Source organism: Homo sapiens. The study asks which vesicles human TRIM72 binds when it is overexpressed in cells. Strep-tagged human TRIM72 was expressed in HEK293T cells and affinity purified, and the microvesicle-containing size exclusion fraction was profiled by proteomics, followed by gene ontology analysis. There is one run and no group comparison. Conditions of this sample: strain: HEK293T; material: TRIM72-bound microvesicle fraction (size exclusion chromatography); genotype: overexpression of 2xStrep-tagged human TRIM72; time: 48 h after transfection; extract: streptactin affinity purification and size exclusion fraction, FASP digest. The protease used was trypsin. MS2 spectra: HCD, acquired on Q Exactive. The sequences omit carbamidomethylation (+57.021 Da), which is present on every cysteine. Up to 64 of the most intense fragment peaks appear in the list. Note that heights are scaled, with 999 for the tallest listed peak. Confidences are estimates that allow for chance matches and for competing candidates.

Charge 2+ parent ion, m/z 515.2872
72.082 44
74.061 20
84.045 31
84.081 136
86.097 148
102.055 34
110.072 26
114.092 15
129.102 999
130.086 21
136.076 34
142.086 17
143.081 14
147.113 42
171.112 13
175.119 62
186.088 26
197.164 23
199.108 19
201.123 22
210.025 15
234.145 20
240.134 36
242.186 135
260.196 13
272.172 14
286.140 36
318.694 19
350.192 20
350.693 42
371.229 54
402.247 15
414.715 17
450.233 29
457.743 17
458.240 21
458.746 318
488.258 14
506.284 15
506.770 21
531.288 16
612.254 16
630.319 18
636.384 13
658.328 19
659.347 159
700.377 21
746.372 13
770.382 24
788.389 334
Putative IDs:
* IKEGAENLR | 0.80
* LKEGAENLR | 0.20
Leucine and isoleucine cannot be told apart here.
Observed mass: 1028.560 Da
Peak annotations, taking the likeliest candidate:
- imm. E-H2O, 84.05
- imm. K-NH3, 84.08
- imm. L/I, 86.10
- imm. E, 102.06
- y1+, 175.12
- b2+, 242.19
- b3+, 371.23
- y3+, 402.25
- y8-NH3++, 450.23
- y8++, 458.75
- precursor-H2O++, 506.28
- precursor-NH3++, 506.77
- y4+, 531.29
- y6+, 659.35
- y7-H2O+, 770.38
- y7+, 788.39